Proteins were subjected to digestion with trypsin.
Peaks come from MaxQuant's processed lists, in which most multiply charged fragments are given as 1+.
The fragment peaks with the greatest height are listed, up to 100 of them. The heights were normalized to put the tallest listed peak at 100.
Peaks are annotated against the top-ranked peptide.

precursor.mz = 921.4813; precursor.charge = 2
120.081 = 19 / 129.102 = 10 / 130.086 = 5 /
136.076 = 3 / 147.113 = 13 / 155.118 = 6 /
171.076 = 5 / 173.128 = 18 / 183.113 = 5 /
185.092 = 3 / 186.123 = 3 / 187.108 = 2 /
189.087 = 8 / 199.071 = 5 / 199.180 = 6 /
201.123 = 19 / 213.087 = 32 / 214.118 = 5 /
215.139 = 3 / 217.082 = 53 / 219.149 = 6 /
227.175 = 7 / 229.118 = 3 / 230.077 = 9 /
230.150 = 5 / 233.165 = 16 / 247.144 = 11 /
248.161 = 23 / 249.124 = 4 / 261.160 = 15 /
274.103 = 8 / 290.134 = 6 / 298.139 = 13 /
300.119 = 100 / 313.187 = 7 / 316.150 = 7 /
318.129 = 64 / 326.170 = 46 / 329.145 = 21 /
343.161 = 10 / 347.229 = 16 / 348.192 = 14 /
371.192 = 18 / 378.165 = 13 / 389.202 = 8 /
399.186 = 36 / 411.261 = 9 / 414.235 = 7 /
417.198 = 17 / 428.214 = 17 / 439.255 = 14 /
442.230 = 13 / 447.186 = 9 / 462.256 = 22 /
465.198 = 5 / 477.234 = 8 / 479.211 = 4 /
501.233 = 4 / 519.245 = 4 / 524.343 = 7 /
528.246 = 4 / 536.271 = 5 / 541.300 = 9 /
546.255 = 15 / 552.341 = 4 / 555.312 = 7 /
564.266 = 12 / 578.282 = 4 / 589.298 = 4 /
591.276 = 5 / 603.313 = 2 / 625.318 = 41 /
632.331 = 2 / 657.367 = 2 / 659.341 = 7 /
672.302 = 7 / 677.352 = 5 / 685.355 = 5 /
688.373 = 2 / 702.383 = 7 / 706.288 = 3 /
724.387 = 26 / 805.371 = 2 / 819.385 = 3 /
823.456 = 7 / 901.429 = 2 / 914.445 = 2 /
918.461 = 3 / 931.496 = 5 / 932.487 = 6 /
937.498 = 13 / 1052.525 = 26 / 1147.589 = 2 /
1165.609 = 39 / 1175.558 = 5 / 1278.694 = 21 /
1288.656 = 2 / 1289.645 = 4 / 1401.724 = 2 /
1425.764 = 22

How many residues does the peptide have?
16 residues long.

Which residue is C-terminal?
That is lysine (K).

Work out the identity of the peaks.
y1+	147.113
y2+	248.161
y3+	347.229
y4+	462.256
y5+	625.318
y6+	724.387
y7+	823.456
y8+	937.498
y9+	1052.525
y10+	1165.609
y11+	1278.694
y12+	1425.764
b2+	217.082
b3+	318.129
b4+	417.198
b5+	564.266
b6+	677.352
y1-H2O+	129.102
y1-NH3+	130.086
y2-H2O+	230.150
y10-H2O+	1147.589
b2-H2O+	199.071
b3-H2O+	300.119
b4-H2O+	399.186
b5-H2O+	546.255
b6-H2O+	659.341
a2+	189.087
a3+	290.134
a4+	389.202
a5+	536.271
internal TV-CO	173.128
internal TV-H2O	183.113
internal NV-CO	186.123
internal II-CO	199.180
internal TV	201.123
internal NV	214.118
internal VF-CO	219.149
internal II	227.175
internal ID	229.118
internal DN	230.077
internal FI-CO	233.165
internal VF	247.144
internal FI	261.160
internal DTV-H2O	298.139
internal NVV	313.187
internal DTV	316.150
internal DNV	329.145
internal IDN	343.161
internal TVF	348.192
internal VYD	378.165
internal DNVV	428.214
internal IDNV	442.230
internal VVYD	477.234
internal YDVT	479.211
immonium F	120.081
immonium Y	136.076

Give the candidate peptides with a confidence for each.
{"TDTVFIIDNVVYDVTK": "very high"}